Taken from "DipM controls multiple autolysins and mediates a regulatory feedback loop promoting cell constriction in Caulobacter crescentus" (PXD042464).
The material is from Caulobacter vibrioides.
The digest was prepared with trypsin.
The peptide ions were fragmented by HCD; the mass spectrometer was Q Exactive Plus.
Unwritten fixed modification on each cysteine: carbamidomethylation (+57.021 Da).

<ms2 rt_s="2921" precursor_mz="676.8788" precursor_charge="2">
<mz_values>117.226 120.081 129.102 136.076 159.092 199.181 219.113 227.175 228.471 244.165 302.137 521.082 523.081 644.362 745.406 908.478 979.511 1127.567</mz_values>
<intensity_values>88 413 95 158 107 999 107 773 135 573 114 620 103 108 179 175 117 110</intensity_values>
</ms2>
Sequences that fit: {"LLFAYTEATVPK": 0.99}
Modified residues: none | Monoisotopic mass: 1351.7388 Da | Mass error: +3.2 ppm | Matched intensity: 77% | Cleavages seen: 6 of 11 | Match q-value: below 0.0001 | From protein: Propionyl-CoA carboxylase beta chain (CCNA_02054, A0A0H3CB02) | Protein positions: 382-393 | Taxon: Caulobacter vibrioides | Precursor neutral mass: 1351.743 Da
Matched peaks: Imm-F at 120.081 | y1-H2O at 129.102 | Imm-Y at 136.076 | a2 at 199.181 | internal FA at 219.113 | b2 at 227.175 | y2 at 244.165 | internal TEA at 302.137 | y6 at 644.362 | y7 at 745.406 | y8 at 908.478 | y9 at 979.511